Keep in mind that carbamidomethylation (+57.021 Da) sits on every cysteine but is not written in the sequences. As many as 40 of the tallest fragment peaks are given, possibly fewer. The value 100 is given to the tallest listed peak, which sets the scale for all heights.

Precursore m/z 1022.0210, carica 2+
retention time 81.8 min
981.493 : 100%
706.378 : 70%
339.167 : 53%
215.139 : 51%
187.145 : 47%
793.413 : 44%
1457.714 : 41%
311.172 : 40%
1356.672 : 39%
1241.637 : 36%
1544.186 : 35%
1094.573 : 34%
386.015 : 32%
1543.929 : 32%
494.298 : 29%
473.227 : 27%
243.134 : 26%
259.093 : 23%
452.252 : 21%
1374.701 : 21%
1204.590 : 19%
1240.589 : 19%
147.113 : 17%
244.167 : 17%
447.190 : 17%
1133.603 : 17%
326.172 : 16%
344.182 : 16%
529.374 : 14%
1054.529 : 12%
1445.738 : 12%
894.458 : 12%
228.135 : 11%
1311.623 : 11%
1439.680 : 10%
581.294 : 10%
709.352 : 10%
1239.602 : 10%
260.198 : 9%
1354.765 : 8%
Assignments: {"147.113": "y1", "187.145": "a2", "215.139": "b2", "243.134": "internal IE", "259.093": "internal EE", "260.198": "y2", "326.172": "b3-H2O", "344.182": "b3", "447.190": "internal PDSF", "473.227": "b4", "494.298": "y4", "706.378": "y6", "793.413": "y7", "894.458": "y8", "981.493": "y9", "1094.573": "y10", "1241.637": "y11", "1356.672": "y12", "1457.714": "y13"}
Suggested sequence: TIEELTDFLSTSPDSFIK
Confidence: probable, 90%
Elemental formula: C92H143N19O33 | Bond coverage: 14 of 17

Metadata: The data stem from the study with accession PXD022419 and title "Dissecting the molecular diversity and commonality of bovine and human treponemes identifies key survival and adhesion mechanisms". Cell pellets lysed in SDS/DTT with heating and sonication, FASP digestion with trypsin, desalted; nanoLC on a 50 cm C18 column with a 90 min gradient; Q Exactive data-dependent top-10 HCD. Recorded for this sample: organism: Treponema phagedenis; material: cell pellet. The proteins had been digested by trypsin. The instrument was Q Exactive.